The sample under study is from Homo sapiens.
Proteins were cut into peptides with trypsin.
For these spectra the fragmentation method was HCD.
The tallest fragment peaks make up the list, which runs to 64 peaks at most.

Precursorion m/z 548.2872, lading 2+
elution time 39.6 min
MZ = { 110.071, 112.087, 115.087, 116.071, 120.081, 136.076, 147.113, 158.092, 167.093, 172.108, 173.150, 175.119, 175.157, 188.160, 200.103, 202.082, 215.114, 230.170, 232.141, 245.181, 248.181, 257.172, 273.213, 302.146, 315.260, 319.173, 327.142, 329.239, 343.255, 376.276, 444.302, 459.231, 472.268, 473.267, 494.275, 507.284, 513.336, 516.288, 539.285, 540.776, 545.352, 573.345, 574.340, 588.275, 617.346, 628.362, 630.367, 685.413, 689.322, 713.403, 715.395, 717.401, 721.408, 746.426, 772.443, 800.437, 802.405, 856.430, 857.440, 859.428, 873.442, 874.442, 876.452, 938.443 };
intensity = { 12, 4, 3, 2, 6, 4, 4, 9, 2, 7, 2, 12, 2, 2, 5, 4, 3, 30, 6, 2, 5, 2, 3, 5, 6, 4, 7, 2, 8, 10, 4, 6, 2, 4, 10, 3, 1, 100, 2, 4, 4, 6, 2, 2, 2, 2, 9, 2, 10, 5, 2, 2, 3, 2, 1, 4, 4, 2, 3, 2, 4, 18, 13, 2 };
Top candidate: (tmt)-LTEGM(ox)SGR
Certainty: 99%
Modifications: a TMT 6/10/11-plex tag on the N-terminus and oxidation on M5; Calculated monoisotopic mass: 1094.5593 Da; Measured neutral mass: 1094.560 Da; Residues the ladder does not order: none
Fragment assignments:
516.288	precursor-64(2+)
230.170	whole tag
175.119	y1
689.322	y7-64
158.092	y1-17
630.367	b4
343.255	b1
232.141	y2
459.231	y5-64
315.260	a1
573.345	b3
302.146	y3-17
713.403	b5-64
112.087	immonium R-17
800.437	b6-64
319.173	y3
545.352	a3
444.302	b2
215.114	y2-17
539.285	precursor-18(2+)
588.275	y6-64